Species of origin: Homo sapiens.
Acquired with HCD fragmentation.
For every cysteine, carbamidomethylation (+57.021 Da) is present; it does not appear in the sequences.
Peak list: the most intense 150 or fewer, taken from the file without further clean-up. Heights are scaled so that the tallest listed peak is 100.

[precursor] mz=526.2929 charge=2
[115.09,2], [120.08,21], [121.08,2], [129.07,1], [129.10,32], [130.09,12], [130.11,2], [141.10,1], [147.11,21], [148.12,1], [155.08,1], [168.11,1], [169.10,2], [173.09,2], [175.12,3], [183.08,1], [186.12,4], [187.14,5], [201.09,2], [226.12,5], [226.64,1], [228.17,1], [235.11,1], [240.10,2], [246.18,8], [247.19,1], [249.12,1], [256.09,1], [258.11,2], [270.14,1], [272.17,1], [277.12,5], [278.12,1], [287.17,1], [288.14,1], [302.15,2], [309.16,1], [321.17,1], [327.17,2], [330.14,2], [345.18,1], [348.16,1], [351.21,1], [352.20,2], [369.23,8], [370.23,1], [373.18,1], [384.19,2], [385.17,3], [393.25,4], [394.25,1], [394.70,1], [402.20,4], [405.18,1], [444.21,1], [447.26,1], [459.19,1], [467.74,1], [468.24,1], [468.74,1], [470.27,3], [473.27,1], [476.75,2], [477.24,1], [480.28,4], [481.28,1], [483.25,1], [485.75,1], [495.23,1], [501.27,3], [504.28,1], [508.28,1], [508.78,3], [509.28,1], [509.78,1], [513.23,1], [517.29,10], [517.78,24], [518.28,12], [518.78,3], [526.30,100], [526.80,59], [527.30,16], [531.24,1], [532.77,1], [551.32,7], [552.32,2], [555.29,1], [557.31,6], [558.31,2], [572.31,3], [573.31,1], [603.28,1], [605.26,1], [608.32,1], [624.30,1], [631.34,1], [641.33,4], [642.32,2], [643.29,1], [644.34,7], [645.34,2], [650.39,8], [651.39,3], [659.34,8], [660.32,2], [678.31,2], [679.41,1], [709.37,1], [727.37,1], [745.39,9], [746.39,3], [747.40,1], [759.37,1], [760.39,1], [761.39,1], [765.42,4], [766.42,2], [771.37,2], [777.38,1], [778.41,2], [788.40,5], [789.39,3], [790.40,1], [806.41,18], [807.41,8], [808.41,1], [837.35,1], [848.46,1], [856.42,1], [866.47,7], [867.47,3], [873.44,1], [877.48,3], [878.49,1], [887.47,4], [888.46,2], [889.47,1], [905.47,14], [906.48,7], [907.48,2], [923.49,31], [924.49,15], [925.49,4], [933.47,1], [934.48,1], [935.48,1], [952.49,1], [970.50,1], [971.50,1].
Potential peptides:
1) KGTDVASFVK (near certain, 99%)
Mods: none
Chemical formula: C47H78N12O15
Theoretical neutral mass: 1050.5710 Da
Matched intensity: 79%
Bond coverage: 9 of 9
Observed mass: 1050.571 Da
Residues whose order the peaks leave open: none
Identified fragments:
120.08  imm F
121.08  imm F isotope
129.10  y1-H2O
130.09  y1-NH3
130.11  y1-H2O isotope
147.11  y1
148.12  y1 isotope
168.11  b2-H2O
169.10  b2-NH3
186.12  b2
228.17  y2-H2O
235.11  int(SF)
246.18  y2
247.19  y2 isotope
270.14  b3-NH3
287.17  b3
321.17  b7-H2O++
373.18  int(GTDV)
384.19  b4-H2O
385.17  b4-NH3
393.25  y3
394.25  y3 isotope
394.70  b8-H2O++
402.20  b4
480.28  y4
481.28  y4 isotope
483.25  b5-H2O
501.27  b5
517.29  precursor-H2O++
517.78  precursor-NH3++
518.28  precursor-NH3++ isotope
518.78  precursor-NH3++ 2nd isotope
526.30  precursor++
526.80  precursor++ isotope
527.30  precursor++ 2nd isotope
551.32  y5
552.32  y5 isotope
572.31  b6
641.33  b7-H2O
650.39  y6
651.39  y6 isotope
659.34  b7
765.42  y7
766.42  y7 isotope
778.41  a8
788.40  b8-H2O
806.41  b8
807.41  b8 isotope
808.41  b8 2nd isotope
848.46  y8-H2O
866.47  y8
867.47  y8 isotope
877.48  a9
878.49  a9 isotope
887.47  b9-H2O
905.47  b9
906.48  b9 isotope
907.48  b9 2nd isotope
923.49  y9
924.49  y9 isotope
925.49  y9 2nd isotope
Likely also present: EAFEQPQTSSTPPR (3+), giving y1 175.12, b2 201.09, y2 272.17, b3 348.16, y3 369.23, y4 470.27, y5 557.31, b5 605.26, y6 644.34, y7 745.39, y8 873.44, y9 970.50